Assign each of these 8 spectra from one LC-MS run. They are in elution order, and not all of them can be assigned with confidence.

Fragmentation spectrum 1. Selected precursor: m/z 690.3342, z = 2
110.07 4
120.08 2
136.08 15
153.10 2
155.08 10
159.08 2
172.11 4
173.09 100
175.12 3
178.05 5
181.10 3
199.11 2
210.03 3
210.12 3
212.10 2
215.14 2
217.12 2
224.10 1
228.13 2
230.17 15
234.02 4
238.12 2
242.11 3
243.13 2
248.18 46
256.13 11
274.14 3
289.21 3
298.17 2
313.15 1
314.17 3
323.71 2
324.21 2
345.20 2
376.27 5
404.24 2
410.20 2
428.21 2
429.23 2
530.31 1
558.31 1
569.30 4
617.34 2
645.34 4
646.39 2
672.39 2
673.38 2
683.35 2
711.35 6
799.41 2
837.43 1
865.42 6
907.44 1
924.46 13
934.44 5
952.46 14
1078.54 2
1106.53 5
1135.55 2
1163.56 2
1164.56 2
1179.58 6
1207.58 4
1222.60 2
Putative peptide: (+229.16)-SGYSSPGSPGTPG
Posterior probability: 65%
Fragment annotation:
immonium Y	136.08
y2-H2O	155.08
GT internal	159.08
y2	173.09
TP-H2O internal	181.10
TP internal	199.11
SPG-H2O internal	224.10
cleaved tag	230.17
SPG internal	242.11
y3-H2O	256.13
y3	274.14
a1	289.21
y4-H2O	313.15
y5-H2O	410.20
y5	428.21
a5	683.35
b5	711.35
a7	837.43
b7	865.42
a8	924.46
b8-H2O	934.44
b8	952.46
a10	1078.54
b10	1106.53
a11	1179.58
b11	1207.58

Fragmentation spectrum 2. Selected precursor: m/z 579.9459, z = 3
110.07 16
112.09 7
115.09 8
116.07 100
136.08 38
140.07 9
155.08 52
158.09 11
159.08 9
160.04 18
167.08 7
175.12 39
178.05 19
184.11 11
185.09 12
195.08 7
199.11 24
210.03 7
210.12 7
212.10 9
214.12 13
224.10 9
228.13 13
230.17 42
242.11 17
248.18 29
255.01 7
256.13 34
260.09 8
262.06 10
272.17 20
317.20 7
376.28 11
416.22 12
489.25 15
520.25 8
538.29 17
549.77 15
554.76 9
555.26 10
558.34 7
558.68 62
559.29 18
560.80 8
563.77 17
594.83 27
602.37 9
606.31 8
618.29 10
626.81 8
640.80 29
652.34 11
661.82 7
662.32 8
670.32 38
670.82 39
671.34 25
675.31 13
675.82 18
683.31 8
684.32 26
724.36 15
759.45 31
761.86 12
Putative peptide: (+229.16)-SGDRSGYSSPGSPGTP
Posterior probability: 80%
Fragment annotation:
immonium R-NH3	112.09
y1	116.07
immonium Y	136.08
y2-H2O	199.11
SPG-H2O internal	224.10
cleaved tag	230.17
SPG internal	242.11
y3-H2O	256.13
b1	317.20
b3	489.25
b8++	520.25
b9-H2O++	554.76
b9-H2O++ 13C	555.26
b9++	563.77
b11++	640.80
b12-H2O++	675.31
b12-H2O++ 13C	675.82
b12++	684.32

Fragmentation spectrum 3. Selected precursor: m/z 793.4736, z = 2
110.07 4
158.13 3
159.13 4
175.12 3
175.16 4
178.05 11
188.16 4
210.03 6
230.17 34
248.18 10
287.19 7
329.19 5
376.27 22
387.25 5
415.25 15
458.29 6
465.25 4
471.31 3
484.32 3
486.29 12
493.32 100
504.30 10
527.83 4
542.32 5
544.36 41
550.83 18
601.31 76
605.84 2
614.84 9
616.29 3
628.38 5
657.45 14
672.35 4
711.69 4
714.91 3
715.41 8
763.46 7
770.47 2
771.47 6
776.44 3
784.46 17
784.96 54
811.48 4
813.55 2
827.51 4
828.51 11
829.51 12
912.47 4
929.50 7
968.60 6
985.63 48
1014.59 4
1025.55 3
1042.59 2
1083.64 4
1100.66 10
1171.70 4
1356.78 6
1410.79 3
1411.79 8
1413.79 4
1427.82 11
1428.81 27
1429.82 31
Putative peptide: (+229.16)-GQAN(+0.98)ATRIPAK(+229.16)
Posterior probability: 99%
Backbone bonds with an ion: 9 of 10
Fragment annotation:
cleaved tag	230.17
b1	287.19
ATR internal	329.19
y1	376.27
a2	387.25
b2	415.25
a3	458.29
b7++	465.25
y7-H2O++	484.32
b3	486.29
y7++	493.32
y8-NH3++	542.32
y3	544.36
y8++	550.83
b4	601.31
b10++	605.84
y4	657.45
b5	672.35
precursor-H2O++	784.46
precursor-NH3++	784.96
y5	813.55
b7-NH3	912.47
b7	929.50
y7-NH3	968.60
y7	985.63
a8	1014.59
b8-NH3	1025.55
b8	1042.59
y8-NH3	1083.64
y8	1100.66
y9	1171.70

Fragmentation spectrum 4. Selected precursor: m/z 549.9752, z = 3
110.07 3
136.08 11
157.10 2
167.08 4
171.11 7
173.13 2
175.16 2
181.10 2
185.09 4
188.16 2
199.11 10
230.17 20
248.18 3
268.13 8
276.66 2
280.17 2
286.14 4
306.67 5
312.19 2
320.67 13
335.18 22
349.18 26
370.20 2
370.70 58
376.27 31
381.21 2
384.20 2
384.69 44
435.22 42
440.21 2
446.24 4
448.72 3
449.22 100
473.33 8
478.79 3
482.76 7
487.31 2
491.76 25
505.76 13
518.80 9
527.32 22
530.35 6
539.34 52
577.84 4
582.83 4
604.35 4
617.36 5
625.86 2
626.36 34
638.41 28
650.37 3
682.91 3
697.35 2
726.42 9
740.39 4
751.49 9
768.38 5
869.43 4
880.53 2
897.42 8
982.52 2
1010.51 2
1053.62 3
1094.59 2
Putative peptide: (+229.16)-TDH(+57.02)GAEIVYK(+229.16)
Posterior probability: 75%
Fragment annotation:
immonium H	110.07
immonium Y	136.08
cleaved tag	230.17
b3++	320.67
b4++	349.18
y1	376.27
b5++	384.69
b6-H2O++	440.21
b2	446.24
b6++	449.22
b7++	505.76
y2	539.34
y3	638.41
b4	697.35
a5	740.39
y4	751.49
b5	768.38
a6	869.43
y5	880.53
b6	897.42
a7	982.52
b7	1010.51

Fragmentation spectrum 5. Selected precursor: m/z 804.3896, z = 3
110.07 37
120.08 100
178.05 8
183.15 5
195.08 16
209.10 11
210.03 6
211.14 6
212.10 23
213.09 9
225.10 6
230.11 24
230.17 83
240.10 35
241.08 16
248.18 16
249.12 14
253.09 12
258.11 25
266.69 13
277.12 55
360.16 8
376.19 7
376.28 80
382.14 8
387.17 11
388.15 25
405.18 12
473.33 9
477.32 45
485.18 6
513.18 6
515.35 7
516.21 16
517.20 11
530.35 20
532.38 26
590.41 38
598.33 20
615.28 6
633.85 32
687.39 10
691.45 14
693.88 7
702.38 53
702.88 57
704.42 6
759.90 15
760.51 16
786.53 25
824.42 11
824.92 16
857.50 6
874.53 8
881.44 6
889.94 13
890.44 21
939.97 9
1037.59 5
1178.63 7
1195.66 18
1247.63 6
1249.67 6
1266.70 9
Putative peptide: QEFEVMEDHAGTYGLGDRK(+229.16)
Posterior probability: 99%
Backbone bonds with an ion: 13 of 18
Fragment annotation:
immonium H	110.07
immonium F	120.08
HA internal	209.10
DH-CO internal	225.10
a2	230.11
cleaved tag	230.17
b2-H2O	240.10
b2-NH3	241.08
EF-CO internal	249.12
DH internal	253.09
b2	258.11
y2++	266.69
EF internal	277.12
EVM internal	360.16
FEV internal	376.19
y1	376.28
EDH internal	382.14
b3-H2O	387.17
b3-NH3	388.15
b3	405.18
MEDH internal	513.18
y2-NH3	515.35
b4-H2O	516.21
b4-NH3	517.20
y2	532.38
y9++	598.33
b5-H2O	615.28
y10++	633.85
y4-NH3	687.39
y11-NH3++	693.88
y11++	702.38
y11++ 13C	702.88
y4	704.42
y12++	759.90
y13++	824.42
y13++ 13C	824.92
y6-NH3	857.50
y6	874.53
y14++	889.94
y14++ 13C	890.44
y7	1037.59
y9-NH3	1178.63
y9	1195.66
y10-NH3	1249.67
y10	1266.70

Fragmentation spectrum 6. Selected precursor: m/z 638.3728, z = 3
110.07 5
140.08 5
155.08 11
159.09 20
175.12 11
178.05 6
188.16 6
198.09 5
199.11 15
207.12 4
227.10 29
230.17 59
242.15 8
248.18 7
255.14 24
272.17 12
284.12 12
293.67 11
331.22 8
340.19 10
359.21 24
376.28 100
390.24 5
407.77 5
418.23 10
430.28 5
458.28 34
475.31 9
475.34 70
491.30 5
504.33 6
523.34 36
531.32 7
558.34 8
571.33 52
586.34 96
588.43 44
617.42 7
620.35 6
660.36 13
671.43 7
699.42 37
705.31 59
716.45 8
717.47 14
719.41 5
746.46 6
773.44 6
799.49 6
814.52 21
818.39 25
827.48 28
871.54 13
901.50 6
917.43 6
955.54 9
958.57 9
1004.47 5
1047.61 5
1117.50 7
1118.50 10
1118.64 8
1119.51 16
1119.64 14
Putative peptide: (+229.16)-EVQLQQSGPELVK(+229.16)
Posterior probability: 99%
Backbone bonds with an ion: 12 of 12
Fragment annotation:
GP internal	155.08
PE-CO internal	199.11
PE internal	227.10
cleaved tag	230.17
QL internal	242.15
GPE internal	284.12
a1	331.22
PEL internal	340.19
b1	359.21
y1	376.28
y5++	407.77
a2	430.28
b2	458.28
y2	475.34
a3	558.34
b3	586.34
y3	588.43
a4	671.43
b4	699.42
y4	717.47
y11-H2O++	719.41
a5	799.49
y5	814.52
b5	827.48
y6	871.54
b6	955.54
y7	958.57

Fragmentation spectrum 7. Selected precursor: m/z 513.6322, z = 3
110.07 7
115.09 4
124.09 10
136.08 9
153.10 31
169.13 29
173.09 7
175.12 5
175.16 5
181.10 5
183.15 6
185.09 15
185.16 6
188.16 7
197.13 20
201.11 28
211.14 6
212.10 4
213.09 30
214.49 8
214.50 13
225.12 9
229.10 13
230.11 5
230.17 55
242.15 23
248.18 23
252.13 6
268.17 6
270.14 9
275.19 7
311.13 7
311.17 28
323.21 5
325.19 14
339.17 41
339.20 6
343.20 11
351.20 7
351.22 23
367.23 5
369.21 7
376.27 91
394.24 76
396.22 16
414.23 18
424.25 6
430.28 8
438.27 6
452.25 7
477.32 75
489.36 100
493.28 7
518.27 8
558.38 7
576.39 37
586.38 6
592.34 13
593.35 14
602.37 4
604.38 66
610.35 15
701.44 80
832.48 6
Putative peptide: LQTAPVPMPDLK(+229.16)
Posterior probability: 99%
Backbone bonds with an ion: 9 of 11
Fragment annotation:
PV-CO internal	169.13
TA internal	173.09
PD-CO internal	185.09
PV internal	197.13
PM-CO internal	201.11
QT-H2O internal	212.10
PD internal	213.09
b2-NH3	225.12
PM internal	229.10
QT internal	230.11
cleaved tag	230.17
b2	242.15
TAP-H2O internal	252.13
APV internal	268.17
TAP internal	270.14
b3-H2O	325.19
b3	343.20
y4++	351.22
TAPV internal	369.21
y1	376.27
b4-H2O	396.22
b4	414.23
y2	489.36
b5-H2O	493.28
y3-H2O	586.38
b6-H2O	592.34
y3	604.38
b6	610.35
y4	701.44
y5	832.48

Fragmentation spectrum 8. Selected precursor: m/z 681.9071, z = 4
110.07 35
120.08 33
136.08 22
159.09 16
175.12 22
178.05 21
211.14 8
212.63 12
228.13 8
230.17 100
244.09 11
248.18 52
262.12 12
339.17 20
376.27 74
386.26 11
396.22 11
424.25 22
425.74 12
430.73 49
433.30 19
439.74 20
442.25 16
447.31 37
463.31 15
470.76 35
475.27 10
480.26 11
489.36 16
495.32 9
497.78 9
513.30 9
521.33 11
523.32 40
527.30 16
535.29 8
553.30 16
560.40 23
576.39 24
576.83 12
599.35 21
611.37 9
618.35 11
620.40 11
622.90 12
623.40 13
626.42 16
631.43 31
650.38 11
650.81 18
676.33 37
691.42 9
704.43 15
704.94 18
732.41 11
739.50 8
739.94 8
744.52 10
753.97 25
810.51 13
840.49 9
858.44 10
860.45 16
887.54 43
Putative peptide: (+229.16)-H(+57.02)VPGGGSVQIVYK(+229.16)PVDLSK(+229.16)
Posterior probability: 90%
Backbone bonds with an ion: 13 of 18
Fragment annotation:
immonium H	110.07
immonium Y	136.08
b1++	212.63
cleaved tag	230.17
y1	376.27
b6++	396.22
b1	424.25
b7-H2O++	430.73
b7++	439.74
y2	463.31
b8-H2O++	480.26
a2	495.32
b2	523.32
b9++	553.30
y3	576.39
VYK(+229.16) internal	620.40
y7++	622.90
y7++ 13C	623.40
y4	691.42
y8++	704.43
y8++ 13C	704.94
y9++	753.97
y10++	810.51
b7-H2O	860.45
y6	887.54

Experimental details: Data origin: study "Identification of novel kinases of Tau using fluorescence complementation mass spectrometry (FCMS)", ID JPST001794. Taxonomy: Homo sapiens. The study looks for new protein kinases that phosphorylate Tau, using fluorescence complementation mass spectrometry (FCMS) with Tau and kinase fluorescent fragment libraries. Candidate kinases were then tested by in vitro phosphorylation of Tau, with LC-MS/MS used to map the phosphosites. Sample details: treatment: in vitro phosphorylation by ZAP70. The sample was digested using trypsin.